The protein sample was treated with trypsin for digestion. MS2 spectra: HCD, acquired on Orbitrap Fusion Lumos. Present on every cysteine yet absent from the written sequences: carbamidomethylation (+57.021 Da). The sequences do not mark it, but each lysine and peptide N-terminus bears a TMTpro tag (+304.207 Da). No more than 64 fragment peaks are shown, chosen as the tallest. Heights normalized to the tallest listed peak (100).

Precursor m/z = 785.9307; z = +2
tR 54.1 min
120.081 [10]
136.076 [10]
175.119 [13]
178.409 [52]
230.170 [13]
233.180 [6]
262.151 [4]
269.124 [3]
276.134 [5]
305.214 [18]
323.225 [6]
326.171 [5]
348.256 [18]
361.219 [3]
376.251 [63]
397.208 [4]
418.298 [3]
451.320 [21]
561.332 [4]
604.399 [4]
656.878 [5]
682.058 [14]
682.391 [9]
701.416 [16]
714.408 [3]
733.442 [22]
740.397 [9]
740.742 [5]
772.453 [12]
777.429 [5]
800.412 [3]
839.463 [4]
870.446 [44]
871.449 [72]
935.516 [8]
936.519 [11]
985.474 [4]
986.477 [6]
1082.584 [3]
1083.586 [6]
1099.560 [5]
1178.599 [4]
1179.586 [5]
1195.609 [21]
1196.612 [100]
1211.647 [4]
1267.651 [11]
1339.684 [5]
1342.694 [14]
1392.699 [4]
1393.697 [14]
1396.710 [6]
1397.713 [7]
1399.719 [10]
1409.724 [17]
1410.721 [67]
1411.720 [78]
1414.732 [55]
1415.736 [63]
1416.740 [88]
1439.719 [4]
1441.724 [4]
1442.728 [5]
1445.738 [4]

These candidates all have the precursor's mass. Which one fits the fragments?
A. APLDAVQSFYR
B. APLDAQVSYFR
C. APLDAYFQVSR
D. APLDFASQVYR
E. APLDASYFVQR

C
Series b and y, matched ions: 7 for A, 7 for B, 11 for C, 6 for D and 7 for E.

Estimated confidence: 99%
Ion assignments: imm(F) = 120.081, imm(Y) = 136.076, y1+ = 175.119, y2+ = 262.151, tag ion = 305.214, int PLD = 326.171, a1+ = 348.256, y3+ = 361.219, b1+ = 376.251, int PLDA = 397.208, b4+ = 701.416, b5+ = 772.453, y7+ = 870.446, b6+ = 935.516, y8+ = 985.474, b7+ = 1082.584, y10+ = 1195.609